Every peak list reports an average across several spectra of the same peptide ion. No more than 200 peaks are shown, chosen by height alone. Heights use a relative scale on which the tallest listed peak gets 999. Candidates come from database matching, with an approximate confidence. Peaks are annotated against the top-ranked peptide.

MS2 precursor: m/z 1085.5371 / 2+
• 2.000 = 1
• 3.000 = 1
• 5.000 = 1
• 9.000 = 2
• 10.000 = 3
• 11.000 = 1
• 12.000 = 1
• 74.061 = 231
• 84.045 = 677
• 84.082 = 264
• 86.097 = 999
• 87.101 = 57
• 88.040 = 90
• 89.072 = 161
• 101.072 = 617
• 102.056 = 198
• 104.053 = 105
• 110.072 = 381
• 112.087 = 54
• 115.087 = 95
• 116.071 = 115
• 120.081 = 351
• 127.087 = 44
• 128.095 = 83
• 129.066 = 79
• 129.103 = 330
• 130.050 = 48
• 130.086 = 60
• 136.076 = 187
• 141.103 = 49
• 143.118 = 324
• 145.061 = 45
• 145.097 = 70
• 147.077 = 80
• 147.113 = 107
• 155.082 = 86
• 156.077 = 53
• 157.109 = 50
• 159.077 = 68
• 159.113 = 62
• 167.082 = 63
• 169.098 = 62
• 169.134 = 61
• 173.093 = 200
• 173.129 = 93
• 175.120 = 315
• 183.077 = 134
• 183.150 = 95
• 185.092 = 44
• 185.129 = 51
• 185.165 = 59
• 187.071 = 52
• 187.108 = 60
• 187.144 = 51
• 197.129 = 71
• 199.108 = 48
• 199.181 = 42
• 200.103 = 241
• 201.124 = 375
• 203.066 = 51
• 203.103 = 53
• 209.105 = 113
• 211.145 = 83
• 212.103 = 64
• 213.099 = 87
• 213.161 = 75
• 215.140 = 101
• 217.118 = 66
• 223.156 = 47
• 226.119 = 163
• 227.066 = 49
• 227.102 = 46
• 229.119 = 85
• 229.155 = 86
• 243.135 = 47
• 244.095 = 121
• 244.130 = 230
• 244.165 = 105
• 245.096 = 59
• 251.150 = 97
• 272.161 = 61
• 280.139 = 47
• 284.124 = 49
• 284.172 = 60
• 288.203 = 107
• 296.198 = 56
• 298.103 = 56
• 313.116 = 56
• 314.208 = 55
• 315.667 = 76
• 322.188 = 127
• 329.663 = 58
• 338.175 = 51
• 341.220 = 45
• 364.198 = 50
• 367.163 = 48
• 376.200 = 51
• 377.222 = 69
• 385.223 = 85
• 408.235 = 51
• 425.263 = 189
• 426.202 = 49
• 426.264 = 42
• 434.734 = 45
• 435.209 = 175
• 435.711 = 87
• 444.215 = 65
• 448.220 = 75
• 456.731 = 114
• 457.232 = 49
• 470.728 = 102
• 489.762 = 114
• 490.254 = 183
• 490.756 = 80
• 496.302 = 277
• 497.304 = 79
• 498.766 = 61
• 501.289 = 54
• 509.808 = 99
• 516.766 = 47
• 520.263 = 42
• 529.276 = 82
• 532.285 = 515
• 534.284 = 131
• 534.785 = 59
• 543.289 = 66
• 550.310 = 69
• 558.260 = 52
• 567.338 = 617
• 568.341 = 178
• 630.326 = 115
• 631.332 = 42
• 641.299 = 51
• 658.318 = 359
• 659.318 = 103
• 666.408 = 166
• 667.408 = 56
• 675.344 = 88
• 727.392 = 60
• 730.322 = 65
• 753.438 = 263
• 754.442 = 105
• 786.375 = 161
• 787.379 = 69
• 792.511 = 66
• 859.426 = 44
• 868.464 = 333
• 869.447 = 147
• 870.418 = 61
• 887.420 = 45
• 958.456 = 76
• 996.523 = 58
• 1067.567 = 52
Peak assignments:
mz,ion
175.120,y1
288.203,y2
425.263,y3
496.302,y4
567.338,y5
666.408,y6
753.438,y7
868.464,y8
996.523,y9
1067.567,y10
534.284,y10++
229.119,b2
385.223,b3
529.276,b5
658.318,b6
786.375,b7
157.109,y1-H2O
408.235,y3-NH3
550.310,y5-NH3
641.299,b6-NH3
88.040,a1
201.124,a2
630.326,a6
280.139,int AAH
322.188,int AHL
84.045,E-H2O immonium
86.097,L/I immonium
101.072,Q immonium
102.056,E immonium
104.053,M immonium
110.072,H immonium
112.087,R-NH3 immonium
87.101,L/I immonium isotope
426.264,y3 isotope
497.304,y4 isotope
534.785,y10++ isotope
568.341,y5 isotope
631.332,a6 isotope
659.318,b6 isotope
667.408,y6 isotope
754.442,y7 isotope
787.379,b7 isotope
Assignment: DLRSGEQM[+15.9949]AVAQDSVAAHLR [secure, 99%]
Mods: oxidation on M8; Calculated mass: 2169.0597 Da; Backbone bonds with an ion: 15 of 19

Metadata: Organism(s): Escherichia coli. Fragmentation mode: HCD.